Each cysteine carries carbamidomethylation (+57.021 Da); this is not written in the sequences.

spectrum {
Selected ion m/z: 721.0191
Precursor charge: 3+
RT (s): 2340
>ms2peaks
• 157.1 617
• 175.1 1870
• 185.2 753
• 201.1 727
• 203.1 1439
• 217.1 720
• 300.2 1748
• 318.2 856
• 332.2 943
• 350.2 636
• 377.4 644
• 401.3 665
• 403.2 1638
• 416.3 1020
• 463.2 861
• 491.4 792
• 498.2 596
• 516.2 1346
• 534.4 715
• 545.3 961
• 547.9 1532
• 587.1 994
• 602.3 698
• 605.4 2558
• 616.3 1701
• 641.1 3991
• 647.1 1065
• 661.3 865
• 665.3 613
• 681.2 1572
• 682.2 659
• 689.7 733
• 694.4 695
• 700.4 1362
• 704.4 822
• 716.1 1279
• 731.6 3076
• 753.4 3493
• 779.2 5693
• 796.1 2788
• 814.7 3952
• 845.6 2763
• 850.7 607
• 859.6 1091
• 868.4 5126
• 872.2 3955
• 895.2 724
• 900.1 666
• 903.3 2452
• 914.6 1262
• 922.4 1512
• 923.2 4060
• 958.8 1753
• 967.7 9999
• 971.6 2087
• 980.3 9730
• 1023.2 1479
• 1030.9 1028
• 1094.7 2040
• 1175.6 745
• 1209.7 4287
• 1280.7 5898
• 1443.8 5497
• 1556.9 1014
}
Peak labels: 175.1 is y1 +R, 416.3 is y4 +AGL, 545.3 is y5 +E, 616.3 is y6 +A, 753.4 is y7 +H, 377.4 is y7^2+, 868.4 is y8 +D, 491.4 is y9^2+ +L, 1094.7 is y10 +L, 547.9 is y10^2+, 1209.7 is y11 +D, 1280.7 is y12 +A, 641.1 is y12^2+, 1443.8 is y13 +Y, 1556.9 is y14 +L, 779.2 is y14^2+, 814.7 is y15^2+ +A, 872.2 is y16^2+ +D, 922.4 is y17^2+ +T, 980.3 is y18^2+ +D, 1030.9 is y19^2+ +T, 203.1 is b2 +TT, 318.2 is b3 +D, 157.1 is y1-18, 185.2 is b2-18, 300.2 is b3-18, 401.3 is b4-18, 516.2 is b5-18, 900.1 is b17-18^2+, 605.4 is y11^2+ or b6
ID: TTDTDALYADLLDHAEAGLR (0.99)
PTMs: none; Mass error: +0.9 ppm; Share of listed intensity explained: 59%; Bond coverage: 17 of 19; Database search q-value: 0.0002; Precursor neutral mass: 2160.035 Da; Order taken from the database: A17-L19

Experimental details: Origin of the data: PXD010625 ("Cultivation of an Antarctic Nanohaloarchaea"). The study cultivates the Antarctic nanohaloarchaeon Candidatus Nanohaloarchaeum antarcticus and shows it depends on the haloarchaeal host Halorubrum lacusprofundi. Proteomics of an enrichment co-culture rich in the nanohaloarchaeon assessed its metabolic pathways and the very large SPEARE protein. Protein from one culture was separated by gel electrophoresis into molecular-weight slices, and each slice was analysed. enzyme=trypsin. Spectrometer: Orbitrap Fusion Lumos. Fragment tolerance: 0.5 m/z.